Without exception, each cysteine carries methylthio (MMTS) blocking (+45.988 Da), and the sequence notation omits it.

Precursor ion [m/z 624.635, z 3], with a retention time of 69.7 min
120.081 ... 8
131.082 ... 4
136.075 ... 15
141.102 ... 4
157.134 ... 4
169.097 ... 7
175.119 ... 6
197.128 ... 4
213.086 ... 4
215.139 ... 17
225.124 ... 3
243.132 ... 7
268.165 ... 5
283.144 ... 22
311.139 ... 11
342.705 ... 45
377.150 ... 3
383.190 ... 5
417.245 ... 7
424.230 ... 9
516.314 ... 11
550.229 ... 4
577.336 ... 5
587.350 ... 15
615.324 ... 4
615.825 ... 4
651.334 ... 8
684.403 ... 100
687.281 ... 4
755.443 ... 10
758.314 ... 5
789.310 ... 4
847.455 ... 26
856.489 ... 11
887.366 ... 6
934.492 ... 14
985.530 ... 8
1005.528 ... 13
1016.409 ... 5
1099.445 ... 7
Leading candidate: YFAGTM[Oxidation]AEETAPAVLER
Match confidence: high
Modifications: oxidation on M6 | Chemical formula: C82H126N20O28S | Explained intensity: 70% | Protein: Regucalcin (Rgn, Q03336) | Measured neutral mass: 1870.883 Da
Peak identities:
120.081: imm F
136.075: imm Y
141.102: internal AP-CO
169.097: internal AP
175.119: y1
268.165: internal PAV
283.144: a2
311.139: b2
342.705: y6++
377.150: internal AGTM[Oxidation]
417.245: y3
516.314: y4
587.350: y5
684.403: y6
687.281: b6
755.443: y7
758.314: b7
856.489: y8
887.366: b8
985.530: y9
1016.409: b9
1099.445: b10-H2O
Looks chimeric with: ELASPVFEEVK, 2+, precursor 624.33. Ions: b2 243.132, y5 651.334, y7 847.455, y8 934.492, y9 1005.528

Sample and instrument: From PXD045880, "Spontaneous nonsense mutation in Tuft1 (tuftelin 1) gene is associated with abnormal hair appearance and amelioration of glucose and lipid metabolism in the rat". Material from Rattus norvegicus was analysed. Recorded for this sample: strain: BXH6 recombinant inbred; material: liver; genotype: Tuft1 nonsense mutant. The proteins had been digested by trypsin. The instrument in this experiment was Orbitrap Exploris 480; ions were fragmented by HCD.